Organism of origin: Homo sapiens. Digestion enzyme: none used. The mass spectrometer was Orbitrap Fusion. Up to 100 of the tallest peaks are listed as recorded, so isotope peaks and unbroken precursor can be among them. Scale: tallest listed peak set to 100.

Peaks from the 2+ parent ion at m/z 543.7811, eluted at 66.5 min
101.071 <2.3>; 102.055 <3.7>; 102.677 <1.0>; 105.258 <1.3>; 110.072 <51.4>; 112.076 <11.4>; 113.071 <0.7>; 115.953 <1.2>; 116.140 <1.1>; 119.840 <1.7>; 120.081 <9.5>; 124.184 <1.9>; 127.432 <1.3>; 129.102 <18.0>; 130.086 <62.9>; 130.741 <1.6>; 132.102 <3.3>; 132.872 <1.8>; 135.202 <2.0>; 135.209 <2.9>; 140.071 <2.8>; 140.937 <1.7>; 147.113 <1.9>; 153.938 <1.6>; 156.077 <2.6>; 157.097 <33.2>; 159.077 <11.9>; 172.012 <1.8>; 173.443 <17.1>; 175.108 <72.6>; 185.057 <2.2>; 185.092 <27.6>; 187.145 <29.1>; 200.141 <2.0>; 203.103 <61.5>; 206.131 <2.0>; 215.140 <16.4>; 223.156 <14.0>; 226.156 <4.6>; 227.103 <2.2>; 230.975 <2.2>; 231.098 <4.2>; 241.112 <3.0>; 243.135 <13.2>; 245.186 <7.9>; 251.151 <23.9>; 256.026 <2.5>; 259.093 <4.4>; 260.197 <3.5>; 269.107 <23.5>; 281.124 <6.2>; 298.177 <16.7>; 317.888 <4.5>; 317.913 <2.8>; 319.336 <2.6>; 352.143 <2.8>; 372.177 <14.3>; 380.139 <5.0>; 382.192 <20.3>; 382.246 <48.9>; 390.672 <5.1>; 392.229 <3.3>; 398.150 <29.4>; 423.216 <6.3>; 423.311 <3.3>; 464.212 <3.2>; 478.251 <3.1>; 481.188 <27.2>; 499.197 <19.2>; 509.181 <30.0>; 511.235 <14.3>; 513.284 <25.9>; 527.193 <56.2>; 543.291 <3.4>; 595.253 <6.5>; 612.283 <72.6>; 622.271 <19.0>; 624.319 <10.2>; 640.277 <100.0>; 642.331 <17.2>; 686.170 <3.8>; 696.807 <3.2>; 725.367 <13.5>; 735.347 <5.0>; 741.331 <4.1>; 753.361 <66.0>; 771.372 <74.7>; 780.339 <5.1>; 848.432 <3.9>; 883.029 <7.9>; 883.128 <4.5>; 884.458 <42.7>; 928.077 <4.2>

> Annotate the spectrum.
y1 = 132.10 | y2 = 245.19 | y3 = 382.25 | y4 = 513.28 | y5 = 642.33 | y6 = 771.37 | y7 = 884.46 | b2 = 203.10 | y5-H2O = 624.32 | y6-H2O = 753.36 | b2-H2O = 185.09 | b3-H2O = 298.18 | a2 = 175.11 | internal IEE = 372.18 | internal EMH-H2O = 380.14 | internal MHL = 382.19 | internal EMH = 398.15 | internal EMHL = 511.24 | internal EEMH = 527.19 | imm. E = 102.06 | imm. H = 110.07

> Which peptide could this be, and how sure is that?
TTIEEMHLL (prob. 99%)

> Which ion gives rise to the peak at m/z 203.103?
The m/z 203.103 peak is b2, meaning the first 2 residues (TT), charge 1+.